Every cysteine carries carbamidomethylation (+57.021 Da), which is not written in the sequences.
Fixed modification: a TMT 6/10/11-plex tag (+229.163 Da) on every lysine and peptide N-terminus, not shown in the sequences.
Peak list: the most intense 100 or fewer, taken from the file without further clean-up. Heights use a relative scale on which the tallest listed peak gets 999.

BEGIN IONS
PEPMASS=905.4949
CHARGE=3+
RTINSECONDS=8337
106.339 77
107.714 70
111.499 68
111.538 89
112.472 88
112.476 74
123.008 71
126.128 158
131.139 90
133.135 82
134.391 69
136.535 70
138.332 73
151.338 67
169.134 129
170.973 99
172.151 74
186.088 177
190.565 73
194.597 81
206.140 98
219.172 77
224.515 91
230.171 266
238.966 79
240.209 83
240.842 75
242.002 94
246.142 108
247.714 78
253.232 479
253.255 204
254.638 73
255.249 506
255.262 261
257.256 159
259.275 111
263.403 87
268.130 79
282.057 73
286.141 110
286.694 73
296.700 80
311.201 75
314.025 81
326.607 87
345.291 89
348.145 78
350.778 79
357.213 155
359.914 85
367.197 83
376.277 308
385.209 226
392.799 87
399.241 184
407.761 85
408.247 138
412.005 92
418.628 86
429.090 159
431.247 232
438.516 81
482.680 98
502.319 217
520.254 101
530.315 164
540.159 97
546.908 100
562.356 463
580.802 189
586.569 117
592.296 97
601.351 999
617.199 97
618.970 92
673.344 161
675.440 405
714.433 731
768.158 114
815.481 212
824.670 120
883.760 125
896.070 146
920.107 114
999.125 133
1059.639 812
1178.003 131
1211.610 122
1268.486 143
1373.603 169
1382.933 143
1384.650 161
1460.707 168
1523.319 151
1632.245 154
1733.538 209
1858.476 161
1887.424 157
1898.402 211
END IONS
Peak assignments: 376.277 y1 +K, 562.356 y2 +W, 675.440 y3 +I, 1059.639 y7, 431.247 b2 +SN, 530.315 b3 +V, 601.351 b4 +A, 714.433 b5 +L, 815.481 b6 +T, 502.319 a3, 268.130 internal PTS-18, 286.141 internal PTS, 385.209 internal VPTS, 399.241 internal VIW, 230.171 whole tag, 126.128 reporter, 131.139 reporter
Best hit: SNVALTCNANANPVPTSVIWK
Match probability: 0.90
Alternatives: none
Theoretical neutral mass: 2713.4627 Da
Error: +0.1 ppm
Matched intensity: 36%
Cleavages seen: 9 of 20
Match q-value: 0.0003
Precursor neutral mass: 2713.463 Da

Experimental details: The sample comes from Cyprinodon variegatus. Sample details: run type: fraction series; material: liver; sex: male; TMT mix: 5 ethinyl estradiol 100 ng/L pools and 5 solvent control (DMSO) pools; time: 7 days exposure. Protein cleavage by trypsin. MS instrument: LTQ Orbitrap Elite.